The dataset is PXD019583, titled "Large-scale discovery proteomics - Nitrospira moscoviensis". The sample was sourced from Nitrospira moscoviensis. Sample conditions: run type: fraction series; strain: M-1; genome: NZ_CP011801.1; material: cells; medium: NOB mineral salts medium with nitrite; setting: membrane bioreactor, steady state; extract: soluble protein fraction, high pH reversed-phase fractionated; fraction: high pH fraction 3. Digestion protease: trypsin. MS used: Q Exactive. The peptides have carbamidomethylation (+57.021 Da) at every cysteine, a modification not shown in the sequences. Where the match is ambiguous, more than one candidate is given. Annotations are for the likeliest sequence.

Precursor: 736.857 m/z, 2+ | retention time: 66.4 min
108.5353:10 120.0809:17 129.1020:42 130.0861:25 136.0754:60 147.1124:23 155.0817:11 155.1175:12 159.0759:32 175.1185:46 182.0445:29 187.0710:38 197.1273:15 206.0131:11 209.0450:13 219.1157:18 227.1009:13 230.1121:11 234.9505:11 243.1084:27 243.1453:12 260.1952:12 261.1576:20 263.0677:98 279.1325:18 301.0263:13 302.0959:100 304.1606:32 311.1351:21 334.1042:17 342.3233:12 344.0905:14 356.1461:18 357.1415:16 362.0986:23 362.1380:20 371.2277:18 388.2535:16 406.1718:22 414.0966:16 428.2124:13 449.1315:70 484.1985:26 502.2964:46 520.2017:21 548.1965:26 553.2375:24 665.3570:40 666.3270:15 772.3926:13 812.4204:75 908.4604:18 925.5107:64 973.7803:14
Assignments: [(147.11, "y1 +K"), (260.20, "y2 +I"), (388.25, "y3 +Q"), (502.30, "y4 +N"), (665.36, "y5 +Y"), (812.42, "y6 +F"), (925.51, "y7 +I"), (187.07, "b2 +DA"), (302.10, "b3 +D"), (449.13, "b4 +M(+15.99)"), (548.20, "b5 +V"), (129.10, "y1-H2O"), (130.09, "y1-NH3"), (371.23, "y3-NH3"), (484.20, "b5-CH4SO"), (159.08, "a2"), (520.20, "a5"), (243.11, "NQ internal"), (261.16, "IF internal"), (263.07, "DM(+15.99) internal"), (311.14, "FY internal"), (334.10, "ADM(+15.99) internal"), (362.14, "DM(+15.99)V internal"), (406.17, "YNQ internal"), (553.24, "FYNQ internal"), (120.08, "imm. F"), (136.08, "imm. Y")]
Proposed peptides:
- DADM(+15.99)VIFYNQIK - 99%
Molecular formula: C66H101N15O21S | Calculated mass: 1471.7017 Da | Explained intensity: 69% | Taxon: Nitrospira moscoviensis | Neutral mass: 1471.699 Da | Residues the ladder does not order: D1-A2